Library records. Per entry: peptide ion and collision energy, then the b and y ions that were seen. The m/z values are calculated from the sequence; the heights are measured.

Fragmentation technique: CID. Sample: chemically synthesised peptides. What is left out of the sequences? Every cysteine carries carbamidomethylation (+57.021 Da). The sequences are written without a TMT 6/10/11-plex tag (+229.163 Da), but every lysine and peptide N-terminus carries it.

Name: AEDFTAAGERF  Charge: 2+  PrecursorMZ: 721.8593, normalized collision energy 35
301.207 8 b1
322.187 11 y2
325.666 3 y6++
430.250 16 b2
508.251 5 y4
545.277 100 b3
579.289 8 y5
639.320 46 b10++
650.326 11 y6
692.345 24 b4
751.373 14 y7
793.393 14 b5
864.430 19 b6
898.442 84 y8
935.467 22 b7
992.489 11 b8
1013.469 14 y9
1121.531 19 b9
1142.511 8 y10

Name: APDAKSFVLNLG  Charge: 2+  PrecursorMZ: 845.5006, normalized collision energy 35
301.207 1 b1
416.250 10 y4
513.287 3 b3
514.811 3 b6++
515.319 3 y5
584.324 1 b4
588.345 19 b7++
589.361 3 y9++
637.879 38 b8++
646.874 1 y10++
662.387 1 y6
694.421 37 b9++
695.401 8 y11++
749.419 1 y7
751.443 100 b10++
807.985 80 b11++
941.582 2 b5
1028.614 2 b6
1106.677 1 y8
1175.682 2 b7
1177.714 2 y9
1274.751 10 b8
1387.835 2 b9

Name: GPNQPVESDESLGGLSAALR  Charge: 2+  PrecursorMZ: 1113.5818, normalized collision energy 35
359.240 2 y3
498.287 14 b3
517.309 7 y5
626.346 87 b4
630.393 4 y6
638.331 2 y13++
687.415 7 y7
723.399 4 b5
744.436 16 y8
752.386 2 y15++
800.912 2 y16++
822.467 15 b6
857.520 9 y9
864.942 1 y17++
944.552 39 y10
951.510 47 b7
1038.542 13 b8
1073.595 97 y11
1153.569 68 b9
1188.622 7 y12
1275.654 44 y13
1282.611 17 b10
1369.643 12 b11
1404.697 21 y14
1482.727 11 b12
1503.765 5 y15
1539.749 7 b13
1596.770 7 b14
1600.818 100 y16
1709.854 9 b15
1728.876 3 y17
1796.886 4 b16
1842.919 1 y18
1867.923 4 b17
1938.961 4 b18
1939.972 7 y19

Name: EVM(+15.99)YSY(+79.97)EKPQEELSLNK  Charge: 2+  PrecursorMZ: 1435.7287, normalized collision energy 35
458.281 7 b2
490.319 13 y2
603.403 8 y3
605.317 6 b3
690.435 24 y4
768.380 7 b4
792.875 1 b8++
803.519 23 y5
822.490 3 y10++
841.401 1 b9++
855.412 7 b5
905.430 4 b10++
932.561 20 y6
1008.526 1 y12++
1034.473 8 b12++
1052.042 4 y13++
1061.604 13 y7
1091.015 4 b13++
1098.442 10 b6
1133.574 8 y14++
1134.531 5 b14++
1189.663 6 y8
1191.073 5 b15++
1207.092 23 y15++
1227.484 23 b7
1248.094 11 b16++
1256.626 20 y16++
1286.715 100 y9
1584.742 40 b8
1643.973 36 y10
1773.016 10 y11
1809.854 5 b10
1938.896 10 b11

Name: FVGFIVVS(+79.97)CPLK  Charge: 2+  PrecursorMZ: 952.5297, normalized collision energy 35
376.276 40 y1
377.239 18 b1
476.307 18 b2
489.360 10 y2
533.328 14 b3
556.293 4 y7++
586.413 34 y3
612.835 6 y8++
680.397 42 b4
686.369 7 y9++
714.880 7 y10++
746.443 100 y4
764.414 66 y11++
793.481 71 b5
892.549 74 b6
913.442 91 y5
991.618 37 b7
1012.510 9 y6
1111.578 15 y7
1158.616 11 b8
1224.662 5 y8
1318.647 5 b9
1371.731 5 y9
1415.700 1 b10
1428.752 6 y10
1527.821 9 y11
1528.784 17 b11

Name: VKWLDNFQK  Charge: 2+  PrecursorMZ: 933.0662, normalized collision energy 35
329.239 3 b1
376.276 9 y1
504.334 5 y2
550.847 4 b5++
607.869 1 b6++
651.403 7 y3
686.497 13 b2
745.432 4 b8++
765.446 88 y4
768.951 12 y8++
872.576 10 b3
880.473 12 y5
985.660 11 b4
993.557 8 y6
1100.687 100 b5
1179.636 18 y7
1214.730 6 b6
1361.798 5 b7
1489.857 14 b8
1536.894 13 y8

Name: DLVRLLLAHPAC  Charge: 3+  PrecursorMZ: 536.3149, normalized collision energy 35
179.048 4 y1
250.086 2 y2
345.197 1 b1
347.138 17 y3
470.313 1 b6++
526.855 2 b7++
562.374 11 b8++
630.903 100 b9++
631.874 14 y11++
714.948 9 b11++
1123.740 2 b8

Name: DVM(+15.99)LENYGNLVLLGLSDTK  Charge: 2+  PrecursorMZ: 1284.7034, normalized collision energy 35
376.276 3 y1
444.266 10 b2
477.323 59 y2
591.301 7 b3
592.350 7 y3
679.382 31 y4
704.385 7 b4
792.466 14 y5
833.428 17 b5
849.488 97 y6
947.471 17 b6
962.572 59 y7
1075.656 100 y8
1110.534 24 b7
1112.608 3 y18++
1167.555 7 b8
1174.724 38 y9
1287.808 3 y10
1394.682 24 b10
1401.851 14 y11
1458.873 41 y12
1493.751 48 b11
1606.835 28 b12
1621.936 17 y13
1719.919 31 b13
1735.979 28 y14
1776.940 7 b14
1865.022 10 y15
1890.024 10 b15
1978.106 7 y16

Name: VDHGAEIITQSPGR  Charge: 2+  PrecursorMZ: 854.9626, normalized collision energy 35
329.239 19 b1
416.225 6 y4
444.266 100 b2
476.258 6 b7++
532.801 2 b8++
544.284 4 y5
581.324 13 b3
633.333 5 y12++
638.346 9 b4
645.331 22 y6
647.354 2 b10++
690.870 7 b11++
709.383 11 b5
758.416 14 y7
767.907 10 b13++
838.426 27 b6
871.500 20 y8
951.510 13 b7
1000.542 9 y9
1064.594 16 b8
1071.579 8 y10
1128.601 31 y11
1165.641 2 b9
1265.660 94 y12
1293.700 6 b10
1380.732 23 b11
1534.806 6 b13

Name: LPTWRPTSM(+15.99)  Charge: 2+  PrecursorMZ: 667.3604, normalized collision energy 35
253.085 1 y2
343.254 59 b1
442.271 8 b5++
451.186 7 y4
496.237 1 y8++
541.355 6 b3
584.837 12 b8++
607.287 3 y5
727.434 3 b4
793.366 3 y6
883.535 6 b5
894.414 2 y7
991.467 100 y8

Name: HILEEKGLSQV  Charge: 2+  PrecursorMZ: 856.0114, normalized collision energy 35
367.229 59 b1
480.313 59 b2
593.397 36 b3
604.874 65 b6++
616.358 2 y9++
633.385 50 b7++
689.927 95 b8++
722.440 60 b4
733.443 81 b9++
797.472 100 b10++
860.540 17 y6
989.583 51 y7
1118.625 40 y8
1208.740 7 b6
1231.710 81 y9
1265.762 3 b7
1344.794 52 y10
1378.846 3 b8
1465.878 3 b9

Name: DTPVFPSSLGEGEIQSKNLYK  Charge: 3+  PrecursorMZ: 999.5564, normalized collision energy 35
345.197 17 b1
376.276 12 y1
446.245 19 b2
539.339 11 y2
543.298 2 b3
562.366 3 y5++
605.882 6 y6++
642.366 27 b4
652.423 7 y3
669.911 12 y7++
726.453 15 y8++
766.466 14 y4
789.434 54 b5
790.974 25 y9++
819.485 25 y10++
884.006 6 y11++
886.487 5 b6
912.517 20 y12++
969.059 20 y13++
973.519 13 b7
1012.575 8 y14++
1056.091 7 y15++
1060.551 4 b8
1104.617 100 y16++
1116.102 11 b17++
1123.724 6 y5
1173.123 9 b18++
1173.635 18 b9
1178.152 39 y17++
1210.756 15 y6
1227.686 3 y18++
1229.665 16 b19++
1230.657 5 b10
1276.212 81 y19++
1311.197 28 b20++
1326.736 37 y20++
1338.815 13 y7
1359.699 10 b11
1416.721 1 b12
1451.899 8 y8
1545.763 10 b13
1580.941 2 y9
1637.963 8 y10
1658.848 5 b14
1786.906 4 b15
1824.027 5 y12
1873.938 1 b16

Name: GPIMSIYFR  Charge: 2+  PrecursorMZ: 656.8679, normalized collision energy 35
287.192 32 b1
322.187 6 y2
343.187 9 y5++
384.244 3 b2
485.251 11 y3
497.328 26 b3
513.776 1 y8++
598.335 9 y4
628.369 39 b4
685.367 21 y5
715.401 51 b5
816.407 24 y6
828.485 100 b6
929.491 6 y7
991.548 85 b7
1026.544 67 y8
1138.617 47 b8